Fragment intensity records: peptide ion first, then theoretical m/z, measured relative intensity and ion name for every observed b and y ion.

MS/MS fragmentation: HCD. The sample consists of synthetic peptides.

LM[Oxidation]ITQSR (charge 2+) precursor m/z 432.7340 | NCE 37
604.341, 100 "y5"
491.257, 65 "y4"
175.119, 19 "y1"
261.127, 19 "b2"
390.210, 13 "y3"
262.151, 9 "y2"
751.377, 7 "y6"

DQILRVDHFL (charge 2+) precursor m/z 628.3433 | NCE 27
489.262, 100 "b8^2+"
562.796, 72 "b9^2+"
977.516, 37 "b8"
279.170, 26 "y2"
840.457, 24 "b7"
244.093, 19 "b2"
570.830, 18 "y9^2+"
416.229, 9 "y3"
899.510, 9 "y7"
1012.594, 7 "y8"
357.177, 5 "b3"
725.430, 5 "b6"
531.256, 4 "y4"
626.362, 4 "b5"
786.426, 4 "y6"
506.801, 3 "y8^2+"
630.325, 2 "y5"
420.732, 1 "b7^2+"
450.259, 1 "y7^2+"

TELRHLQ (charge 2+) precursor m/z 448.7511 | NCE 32
637.342, 100 "b5"
666.405, 79 "y5"
147.076, 75 "y1"
500.283, 48 "b4"
231.098, 33 "b2"
750.426, 32 "b6"
795.447, 26 "y6"
553.320, 22 "y4"
260.160, 20 "y2"
319.174, 20 "b5^2+"
333.706, 15 "y5^2+"
375.716, 10 "b6^2+"
397.219, 10 "y3"
398.227, 6 "y6^2+"

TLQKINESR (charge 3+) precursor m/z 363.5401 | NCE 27
618.321, 100 "y5"
505.237, 64 "y4"
262.151, 44 "y2"
746.416, 32 "y6"
373.711, 31 "y6^2+"
494.283, 25 "y8^2+"
215.139, 20 "b2"
391.194, 19 "y3"
437.741, 17 "y7^2+"
175.119, 8 "y1"

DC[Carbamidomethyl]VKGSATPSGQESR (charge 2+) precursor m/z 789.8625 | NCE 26
1076.497, 100 "y11"
732.349, 67 "y14^2+"
760.358, 67 "y7"
602.799, 56 "y12^2+"
276.065, 33 "b2"
375.133, 33 "b3"
861.406, 33 "y8"
652.334, 22 "y13^2+"
819.367, 22 "b8"
932.443, 22 "y9"
1019.475, 22 "y10"
1204.592, 22 "y12"
718.319, 11 "b7"

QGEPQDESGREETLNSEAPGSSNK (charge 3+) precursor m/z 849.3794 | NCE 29
1116.504, 100 "y21^2+"
589.294, 90 "y6"
315.130, 47 "b3"
660.331, 30 "y7"
1003.948, 23 "y19^2+"
186.087, 21 "b2"
876.406, 20 "y9"
990.449, 20 "y10"
946.435, 17 "y18^2+"
881.914, 16 "y17^2+"
838.398, 13 "y16^2+"
789.374, 12 "y8"
1103.533, 8 "y11"
295.151, 7 "y6^2+"
1067.978, 7 "y20^2+"
261.156, 6 "y2"
348.188, 6 "y3"
1209.536, 6 "y23^2+"
412.183, 5 "b4"
435.220, 5 "y4"
492.241, 5 "y5"
1181.026, 4 "y22^2+"
1204.580, 4 "y12"
147.113, 3 "y1"
330.669, 3 "y7^2+"
979.422, 3 "b18^2+"
722.303, 2 "b13^2+"

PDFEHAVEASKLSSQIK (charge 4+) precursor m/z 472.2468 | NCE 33
562.320, 100 "y5"
313.632, 67 "b5^2+"
675.404, 63 "y6"
147.113, 37 "y1"
349.151, 37 "b6^2+"
697.294, 28 "b6"
260.197, 26 "y2"
463.206, 26 "b8^2+"
213.087, 24 "b2"
489.198, 24 "b4"
475.287, 22 "y4"
626.257, 20 "b5"
545.809, 16 "y10^2+"
630.862, 14 "y12^2+"
398.685, 13 "b7^2+"
796.362, 13 "b7"
925.405, 13 "b8"
360.155, 11 "b3"
481.287, 11 "y9^2+"
595.343, 11 "y11^2+"
596.976, 10 "y16^3+"
498.725, 9 "b9^2+"
890.531, 9 "y8"
803.499, 8 "y7"
996.442, 8 "b9"
1090.610, 7 "y10"
402.253, 6 "y7^2+"
466.596, 6 "y13^3+"
961.568, 6 "y9"
1083.474, 6 "b10"
445.769, 5 "y8^2+"
558.633, 4 "y15^3+"
763.912, 4 "y14^2+"
338.205, 2 "y6^2+"
500.244, 2 "b14^3+"
542.241, 2 "b10^2+"
606.288, 2 "b11^2+"
662.830, 2 "b12^2+"
1189.679, 2 "y11"
442.223, 1 "b12^3+"

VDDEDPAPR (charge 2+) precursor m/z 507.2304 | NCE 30
440.262, 100 "y4"
914.385, 40 "y8"
799.358, 36 "y7"
215.103, 20 "b2"
330.130, 12 "b3"
555.289, 12 "y5"
684.331, 11 "y6"
272.172, 7 "y2"
574.199, 5 "b5"
175.119, 4 "y1"
343.209, 3 "y3"
459.172, 3 "b4"
220.634, 2 "y4^2+"

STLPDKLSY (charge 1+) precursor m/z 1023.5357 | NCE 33
722.372, 100 "y6"
755.430, 74 "b7"
510.292, 27 "y4"
842.462, 23 "b8"
835.456, 13 "y7"
642.346, 11 "b6"
189.087, 5 "b2"
302.171, 5 "b3"
625.319, 4 "y5"
399.224, 3 "b4"
514.251, 3 "b5"
269.113, 2 "y2"